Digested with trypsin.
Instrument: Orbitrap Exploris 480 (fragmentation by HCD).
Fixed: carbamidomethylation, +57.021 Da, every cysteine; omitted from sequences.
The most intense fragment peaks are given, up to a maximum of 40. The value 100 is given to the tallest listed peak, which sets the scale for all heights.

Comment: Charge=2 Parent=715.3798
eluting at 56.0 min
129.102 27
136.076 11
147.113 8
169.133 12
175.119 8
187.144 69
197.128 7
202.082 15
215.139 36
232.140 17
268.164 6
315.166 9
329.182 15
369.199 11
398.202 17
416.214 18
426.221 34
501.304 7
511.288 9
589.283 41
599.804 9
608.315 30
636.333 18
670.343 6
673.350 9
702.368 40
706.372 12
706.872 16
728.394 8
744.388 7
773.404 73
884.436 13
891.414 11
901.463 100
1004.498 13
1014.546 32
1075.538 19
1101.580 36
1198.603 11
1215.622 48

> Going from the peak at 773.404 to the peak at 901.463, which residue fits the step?
Observed difference: 128.059. Matching residue: glutamine (Q). Residue mass: 128.059.

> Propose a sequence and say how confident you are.
TLNSLQALYGHGR
Confidence: 99%

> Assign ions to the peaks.
y1+	175.119
y2+	232.140
y3+	369.199
y4+	426.221
y5+	589.283
y6+	702.368
y7+	773.404
y8+	901.463
y9+	1014.546
y10+	1101.580
y11+	1215.622
y11++	608.315
b2+	215.139
b3+	329.182
b4+	416.214
b7+	728.394
y8-NH3+	884.436
b2-H2O+	197.128
b4-H2O+	398.202
b5-H2O+	511.288
a2+	187.144
precursor-H2O++	706.372
precursor-NH3++	706.872
NS internal	202.082
LNS internal	315.166
Imm-Y	136.076

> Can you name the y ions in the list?
y1, y2, y3, y4, y5, y6, y7, y8, y9, y10 and y11.

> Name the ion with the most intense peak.
Ion y8+ is the peak at m/z 901.463: the last 8 residues (QALYGHGR), charge 1+.

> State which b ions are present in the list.
b2, b3, b4 and b7.

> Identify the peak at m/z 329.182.
The ion b3+ accounts for m/z 329.182: the first 3 residues (TLN), charge 1+.